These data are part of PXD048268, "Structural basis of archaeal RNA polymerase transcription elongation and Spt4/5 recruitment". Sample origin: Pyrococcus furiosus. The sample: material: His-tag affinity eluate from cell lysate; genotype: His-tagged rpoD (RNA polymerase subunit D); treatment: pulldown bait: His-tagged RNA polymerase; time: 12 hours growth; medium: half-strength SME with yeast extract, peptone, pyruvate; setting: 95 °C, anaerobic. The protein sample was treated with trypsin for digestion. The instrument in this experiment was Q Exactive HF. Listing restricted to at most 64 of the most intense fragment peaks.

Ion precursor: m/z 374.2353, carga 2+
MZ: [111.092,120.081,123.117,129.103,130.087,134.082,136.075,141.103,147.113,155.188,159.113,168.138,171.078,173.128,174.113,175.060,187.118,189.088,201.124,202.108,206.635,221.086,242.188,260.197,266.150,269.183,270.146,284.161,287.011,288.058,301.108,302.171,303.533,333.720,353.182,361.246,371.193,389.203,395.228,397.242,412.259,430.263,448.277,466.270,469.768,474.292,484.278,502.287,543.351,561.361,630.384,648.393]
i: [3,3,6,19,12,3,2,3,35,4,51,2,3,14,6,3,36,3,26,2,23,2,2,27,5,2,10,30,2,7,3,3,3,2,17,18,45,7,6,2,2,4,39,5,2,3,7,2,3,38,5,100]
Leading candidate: VSLSTIK
Confidence: firm
Mods: none | Chemical formula: C33H62N8O11 | Precursor mass error: +3.0 ppm | Source protein: DNA-directed RNA polymerase subunit Rpo1C (rpo1C, Q8U0M5) | Position in protein: 2-8 | Species: Pyrococcus furiosus | Order taken from the database: none
Peak labels: 147.113 (y1) | 260.197 (y2) | 361.246 (y3) | 448.277 (y4) | 561.361 (y5) | 648.393 (y6) | 129.103 (y1-H2O) | 130.087 (y1-NH3) | 242.188 (y2-H2O) | 430.263 (y4-H2O) | 543.351 (y5-H2O) | 630.384 (y6-H2O) | 159.113 (a2) | 171.078 (int(ST-H2O)) | 173.128 (int(SL-CO)) | 189.088 (int(ST)) | 201.124 (int(SL)) | 284.161 (int(LST-H2O)) | 302.171 (int(LST)) | 389.203 (int(SLST))